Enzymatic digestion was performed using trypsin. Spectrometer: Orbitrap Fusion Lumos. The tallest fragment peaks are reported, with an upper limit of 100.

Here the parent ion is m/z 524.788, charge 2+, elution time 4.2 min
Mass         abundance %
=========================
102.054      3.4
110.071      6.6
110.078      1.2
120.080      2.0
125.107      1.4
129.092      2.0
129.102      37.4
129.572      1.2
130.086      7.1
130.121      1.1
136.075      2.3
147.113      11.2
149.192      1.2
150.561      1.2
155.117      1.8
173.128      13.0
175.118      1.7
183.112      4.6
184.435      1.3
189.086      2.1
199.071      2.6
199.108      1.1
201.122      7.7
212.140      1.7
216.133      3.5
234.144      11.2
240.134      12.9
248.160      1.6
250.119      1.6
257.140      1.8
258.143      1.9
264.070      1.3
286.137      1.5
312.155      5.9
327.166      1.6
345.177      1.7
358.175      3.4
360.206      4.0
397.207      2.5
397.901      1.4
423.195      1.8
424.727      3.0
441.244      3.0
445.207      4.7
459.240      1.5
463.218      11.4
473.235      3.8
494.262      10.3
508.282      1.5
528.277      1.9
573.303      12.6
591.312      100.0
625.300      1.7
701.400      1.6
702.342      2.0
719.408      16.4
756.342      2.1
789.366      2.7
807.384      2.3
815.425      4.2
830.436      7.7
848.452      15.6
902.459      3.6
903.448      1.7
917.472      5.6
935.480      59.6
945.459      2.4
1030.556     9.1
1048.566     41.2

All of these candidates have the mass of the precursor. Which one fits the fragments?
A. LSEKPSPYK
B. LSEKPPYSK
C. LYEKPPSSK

B, peptide LSEKPPYSK. Matches among the b and y ions: 10 for A, 13 for B and 6 for C.

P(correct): 99%
Peaks accounted for: E immonium 102.054, y1-H2O 129.102, y1-NH3 130.086, Y immonium 136.075, y1 147.113, a2 173.128, b2-H2O 183.112, b2 201.122, y2-H2O 216.133, y2 234.144, internal EK-H2O 240.134, internal EK 258.143, b3-H2O 312.155, internal SEK-H2O 327.166, internal SEK 345.177, internal PPY 358.175, y6^2+ 360.206, y3 397.207, y7^2+ 424.727, internal PPYS 445.207, y8-H2O^2+ 459.240, y4 494.262, y5-H2O 573.303, y5 591.312, y6-H2O 701.400, y6 719.408, b7 815.425, y7-H2O 830.436, y7 848.452, b8 902.459, y8-H2O 917.472, y8 935.480, p 1048.566